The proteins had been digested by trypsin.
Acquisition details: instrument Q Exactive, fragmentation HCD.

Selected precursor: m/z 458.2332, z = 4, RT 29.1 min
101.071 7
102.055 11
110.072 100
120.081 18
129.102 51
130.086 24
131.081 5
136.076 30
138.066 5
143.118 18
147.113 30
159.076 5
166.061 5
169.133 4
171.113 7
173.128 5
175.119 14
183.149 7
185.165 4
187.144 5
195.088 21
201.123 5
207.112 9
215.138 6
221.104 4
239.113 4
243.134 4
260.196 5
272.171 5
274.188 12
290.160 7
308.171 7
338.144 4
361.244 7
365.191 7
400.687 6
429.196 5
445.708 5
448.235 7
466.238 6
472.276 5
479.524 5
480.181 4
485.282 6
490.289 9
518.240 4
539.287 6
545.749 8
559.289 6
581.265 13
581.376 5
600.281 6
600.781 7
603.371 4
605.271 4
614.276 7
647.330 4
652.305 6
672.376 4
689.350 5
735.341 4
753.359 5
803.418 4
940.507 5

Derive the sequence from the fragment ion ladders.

The neutral mass of the precursor (m/z 458.2332, 4+) is 1828.904 Da.

y ladder as read from the C-terminus, with water plus a proton (19.018) as the base:
y1 147.113: +128.095 = K
y2 260.196: +113.083 = L/I
y3 361.244: +101.048 = T
y4 490.289: +129.045 = E
y5 603.371: +113.082 = L/I
y? 940.507: +337.136 = a gap (residues unknown)
Last y ion to MH+: 889.40 = a gap (residues unknown)

Start at 1.007 (a proton) and follow the b series from the N-terminus:
b2 195.088: +194.081 = a gap (could be G + H, in either order)
b3 308.171: +113.083 = L/I
b4 365.191: +57.020 = G
b5 466.238: +101.047 = T
b6 581.265: +115.027 = D
b7 652.305: +71.040 = A
b8 753.359: +101.054 = T

Given the precursor mass, the b ion at 753.359 and the y ion at 940.507 break bonds that are 137.05 apart: H

The steps fix [gap 194.081]LGTDATH[gap 337.136]LETLK, where a mass stands for residues that they leave open. Any L could be I.

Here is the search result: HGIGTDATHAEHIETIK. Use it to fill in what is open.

194.081 = HG (calculated 194.080)
337.136 = AEH (calculated 337.139)
Its calculated mass is 1828.907 Da, and the precursor gives 1828.904.

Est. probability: 99%
Labelled peaks: imm. E (102.06) | imm. H (110.07) | y1-H2O (129.10) | y1-NH3 (130.09) | internal-GT-CO (131.08) | internal-GI-CO (143.12) | y1 (147.11) | internal-GT (159.08) | internal-GI (171.11) | internal-TI-CO (187.14) | b2 (195.09) | internal-TI (215.14) | internal-TH-H2O (221.10) | internal-TH (239.11) | internal-IE (243.13) | y2 (260.20) | b3-H2O (290.16) | b3 (308.17) | internal-HAE (338.14) | y3 (361.24) | b4 (365.19) | b9++ (445.71) | b5-H2O (448.24) | b5 (466.24) | y4-H2O (472.28) | y4 (490.29) | y9++ (539.29) | b11++ (545.75) | b6 (581.27) | y5 (603.37) | b12-H2O++ (605.27) | b12++ (614.28) | b7 (652.31) | b14++ (735.34) | b8 (753.36) | y8 (940.51)